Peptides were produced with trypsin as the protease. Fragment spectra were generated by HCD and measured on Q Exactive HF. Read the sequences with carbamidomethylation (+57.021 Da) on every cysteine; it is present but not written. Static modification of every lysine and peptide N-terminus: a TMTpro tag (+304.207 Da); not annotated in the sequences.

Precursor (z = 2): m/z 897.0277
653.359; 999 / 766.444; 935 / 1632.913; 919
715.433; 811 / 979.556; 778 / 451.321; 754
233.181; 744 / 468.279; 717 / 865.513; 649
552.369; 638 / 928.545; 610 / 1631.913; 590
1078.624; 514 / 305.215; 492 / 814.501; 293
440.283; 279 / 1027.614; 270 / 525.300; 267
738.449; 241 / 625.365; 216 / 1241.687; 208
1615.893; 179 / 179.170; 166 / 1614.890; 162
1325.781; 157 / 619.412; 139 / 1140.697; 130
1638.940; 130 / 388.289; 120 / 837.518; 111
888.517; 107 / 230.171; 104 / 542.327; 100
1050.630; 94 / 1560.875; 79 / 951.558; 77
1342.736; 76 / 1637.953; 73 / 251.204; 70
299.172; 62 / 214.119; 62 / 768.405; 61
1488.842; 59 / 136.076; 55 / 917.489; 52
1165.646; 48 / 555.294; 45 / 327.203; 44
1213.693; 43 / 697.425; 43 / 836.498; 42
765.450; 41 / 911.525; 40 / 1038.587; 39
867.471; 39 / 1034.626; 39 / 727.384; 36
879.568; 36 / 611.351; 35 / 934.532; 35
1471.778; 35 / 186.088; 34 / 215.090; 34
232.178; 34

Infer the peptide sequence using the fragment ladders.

Neutral precursor mass: 1792.041 Da, from m/z 897.0277 at charge 2+.

y series, read from the C-terminus, starting from water plus a proton (19.018):
y1 451.321: +432.303 = K(+304.21)
y2 552.369: +101.048 = T
y3 715.433: +163.064 = Y
y4 814.501: +99.068 = V
y5 928.545: +114.044 = N
y6 1027.614: +99.069 = V
y7 1140.697: +113.083 = L/I
y9 1325.781: +185.084 = a gap (could be A + N, or G + Q, in either order)
Delta mass, final y ion to intact peptide (MH+): 467.27 = Y with the terminal +304.21

The b ladder begins at 1.007 (a proton) and is read from the N-terminus:
b1 468.279: +467.272 = Y with the terminal +304.21
b2 525.300: +57.021 = G
b3 653.359: +128.059 = Q
b4 766.444: +113.085 = L/I
b5 865.513: +99.069 = V
b6 979.556: +114.043 = N
b7 1078.624: +99.068 = V
b8 1241.687: +163.063 = Y
b9 1342.736: +101.049 = T
MH+ - H2O - last b ion: 432.30 = K(+304.21)

Matched peptide: YGQLVNVYTK. Calculated mass: 1792.038 Da. The masses do not tell L from I, so that choice is not read from the ladders.

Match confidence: 0.99
Fragment ions:
451.321: y1
552.369: y2
715.433: y3
814.501: y4
928.545: y5
1027.614: y6
1140.697: y7
1325.781: y9
468.279: b1
525.300: b2
653.359: b3
766.444: b4
865.513: b5
979.556: b6
1078.624: b7
1241.687: b8
1342.736: b9
697.425: y3-H2O
911.525: y5-NH3
440.283: a1
625.365: a3
738.449: a4
837.518: a5
951.558: a6
1050.630: a7
1213.693: a8
888.517: parent-NH3++
186.088: internal GQ
214.119: internal VN
299.172: internal GQL
327.203: internal LVN
136.076: imm Y
305.215: intact tag